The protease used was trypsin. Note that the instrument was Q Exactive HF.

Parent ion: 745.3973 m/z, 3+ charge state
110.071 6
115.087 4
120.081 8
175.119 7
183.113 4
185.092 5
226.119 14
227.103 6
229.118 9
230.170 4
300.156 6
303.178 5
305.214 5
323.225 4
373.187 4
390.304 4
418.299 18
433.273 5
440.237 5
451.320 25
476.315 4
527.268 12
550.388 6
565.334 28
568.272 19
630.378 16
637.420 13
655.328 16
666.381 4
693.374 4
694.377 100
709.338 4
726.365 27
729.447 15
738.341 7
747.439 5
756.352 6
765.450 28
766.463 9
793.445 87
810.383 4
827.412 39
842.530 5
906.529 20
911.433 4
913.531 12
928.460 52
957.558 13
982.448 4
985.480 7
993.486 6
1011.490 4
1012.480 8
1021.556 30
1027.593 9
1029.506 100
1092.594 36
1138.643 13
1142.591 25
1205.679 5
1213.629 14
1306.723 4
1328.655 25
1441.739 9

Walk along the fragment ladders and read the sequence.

Neutral mass 2233.170 Da (precursor m/z 745.3973, 3+).

In the y series, reading runs from the C-terminus and begins at water plus a proton (19.018):
y1 175.119: +156.101 = R
y2 303.178: +128.059 = Q
y3 440.237: +137.059 = H
y4 527.268: +87.031 = S
y5 655.328: +128.060 = Q
y6 726.365: +71.037 = A
y7 827.412: +101.047 = T
y8 928.460: +101.048 = T
y9 1029.506: +101.046 = T
y10 1142.591: +113.085 = L/I
y11 1213.629: +71.038 = A
y12 1328.655: +115.026 = D
y13 1441.739: +113.084 = L/I
From the last y ion to the intact peptide (MH+): 792.44 = residues left unassigned

b series, reading in from the N-terminus, initial value a proton (1.007):
b1 418.299: +417.292 = L/I with the terminal +304.21
b2 565.334: +147.035 = M(+15.99)
b3 694.377: +129.043 = E
b4 793.445: +99.068 = V
b5 906.529: +113.084 = L/I
b6 1021.556: +115.027 = D
b7 1092.594: +71.038 = A
b8 1205.679: +113.085 = L/I
b9 1306.723: +101.044 = T

So the match is (tmtpro)-IM(ox)EVIDAITTTAQSHQR, and its mass works out to 2233.170 Da. The mass differences alone cannot distinguish L from I.

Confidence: secure
Fragment assignments: 110.071 (immonium H); 175.119 (y1); 229.118 (internal EV); 300.156 (internal IDA); 303.178 (y2); 305.214 (tag ion); 390.304 (a1); 418.299 (b1); 440.237 (y3); 527.268 (y4); 565.334 (b2); 630.378 (b3-CH4SO); 655.328 (y5); 666.381 (a3); 694.377 (b3); 709.338 (y6-NH3); 726.365 (y6); 729.447 (b4-CH4SO); 765.450 (a4); 793.445 (b4); 810.383 (y7-NH3); 827.412 (y7); 842.530 (b5-CH4SO); 906.529 (b5); 911.433 (y8-NH3); 928.460 (y8); 957.558 (b6-CH4SO); 1011.490 (y9-H2O); 1012.480 (y9-NH3); 1021.556 (b6); 1029.506 (y9); 1092.594 (b7); 1142.591 (y10); 1205.679 (b8); 1213.629 (y11); 1306.723 (b9); 1328.655 (y12); 1441.739 (y13)